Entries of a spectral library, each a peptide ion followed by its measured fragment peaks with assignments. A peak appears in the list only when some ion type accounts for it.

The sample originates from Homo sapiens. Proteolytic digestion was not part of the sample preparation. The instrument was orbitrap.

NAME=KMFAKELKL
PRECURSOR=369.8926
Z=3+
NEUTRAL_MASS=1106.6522
84.045	2 "Imm-E-H2O"
84.081	100 "Imm-K-NH3"
86.097	46 "Imm-L/I"
101.108	1 "a1"
102.056	2 "Imm-E"
104.054	9 "Imm-M"
120.081	16 "Imm-F"
132.102	13 "y1"
242.187	4 "y2-H2O"
243.115	7 "b2-NH3"
243.170	1 "y2-NH3"
260.198	9 "y2"
350.152	1 "MFA internal"
373.282	3 "y3"
390.185	6 "b3-NH3"
424.768	4 "y7²⁺"
442.268	1 "AKEL internal"
461.224	3 "b4-NH3"
476.253	4 "FAKE internal"
478.246	1 "b4"
480.274	1 "b8-NH3²⁺"
484.313	4 "y4-H2O"
502.325	4 "y4"
630.419	2 "y5"
701.458	6 "y6"
END
Reliability: confident, 99%

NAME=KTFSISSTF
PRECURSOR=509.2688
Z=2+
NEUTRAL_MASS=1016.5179
74.061	31 "Imm-T"
84.081	43 "Imm-K-NH3"
86.097	30 "Imm-L/I"
101.108	2 "a1"
120.081	67 "Imm-F"
161.092	3 "ST-CO internal"
166.087	100 "y1"
171.076	2 "ST-H2O internal"
189.087	5 "ST internal"
201.123	4 "SI internal"
249.124	17 "y2-H2O"
267.134	29 "y2"
336.156	3 "y3-H2O"
446.239	6 "b4-H2O"
464.252	10 "b4"
549.343	3 "a5"
559.322	7 "b5-H2O"
577.338	11 "b5"
646.356	5 "b6-H2O"
647.350	2 "b6-NH3"
664.363	7 "b6"
733.387	12 "b7-H2O"
751.393	5 "b7"
834.431	11 "b8-H2O"
852.441	5 "b8"
END
Reliability: confident, 99%

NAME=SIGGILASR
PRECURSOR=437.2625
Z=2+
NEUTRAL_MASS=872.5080
86.097	27 "Imm-L/I"
112.088	1 "Imm-R-NH3"
159.077	3 "AS internal"
173.129	89 "a2"
175.119	6 "y1"
201.124	16 "b2"
228.135	2 "IGG internal"
230.150	1 "a3"
245.124	1 "y2-NH3"
258.145	1 "b3"
262.151	2 "y2"
297.157	2 "b4-H2O"
315.168	3 "b4"
316.163	2 "y3-NH3"
333.188	4 "y3"
341.220	1 "IGGI internal"
446.273	15 "y4"
559.358	3 "y5"
616.377	8 "y6"
655.390	1 "y7-H2O"
656.369	2 "y7-NH3"
673.400	100 "y7"
END
Reliability: confident, 99%

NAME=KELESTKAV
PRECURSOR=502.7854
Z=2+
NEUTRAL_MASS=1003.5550
72.082	19 "Imm-V"
84.082	75 "Imm-K-NH3"
86.097	6 "Imm-L/I"
101.108	6 "a1"
102.056	4 "Imm-E"
118.087	13 "y1"
189.124	27 "y2"
230.151	7 "a2"
240.135	15 "b2-H2O"
241.117	5 "b2-NH3"
258.146	5 "b2"
317.221	9 "y3"
371.234	5 "b3"
435.737	4 "b8-NH3²⁺"
500.273	5 "b4"
505.298	7 "y5"
587.311	5 "b5"
634.339	6 "y6"
670.343	10 "b6-H2O"
688.352	17 "b6"
747.427	12 "y7"
816.447	24 "b7"
859.493	11 "a8"
869.474	37 "b8-H2O"
876.473	11 "y8"
887.494	35 "b8"
1004.572	100 "parent"
END
Reliability: confident, 99%